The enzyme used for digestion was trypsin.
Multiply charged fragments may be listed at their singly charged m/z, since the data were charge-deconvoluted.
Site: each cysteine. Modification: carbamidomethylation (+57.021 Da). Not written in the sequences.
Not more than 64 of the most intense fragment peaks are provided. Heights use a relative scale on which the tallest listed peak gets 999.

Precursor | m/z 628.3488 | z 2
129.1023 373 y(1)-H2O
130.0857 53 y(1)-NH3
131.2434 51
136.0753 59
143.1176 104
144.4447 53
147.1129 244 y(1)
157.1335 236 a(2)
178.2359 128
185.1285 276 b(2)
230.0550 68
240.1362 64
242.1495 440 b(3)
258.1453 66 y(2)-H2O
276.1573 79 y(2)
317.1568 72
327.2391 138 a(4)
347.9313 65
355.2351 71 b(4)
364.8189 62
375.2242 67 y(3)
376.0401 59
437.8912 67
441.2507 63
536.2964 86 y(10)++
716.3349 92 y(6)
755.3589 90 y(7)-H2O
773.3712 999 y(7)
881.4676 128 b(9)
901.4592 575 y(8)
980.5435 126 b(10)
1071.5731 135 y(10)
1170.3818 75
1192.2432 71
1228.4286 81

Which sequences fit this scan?
* ALGIKGPEDVEK	99%

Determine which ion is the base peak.
mz=773.3712; ion=y(7); description=the last 7 residues (GPEDVEK), charge 1+

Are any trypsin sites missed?
Yes, 1: after K5.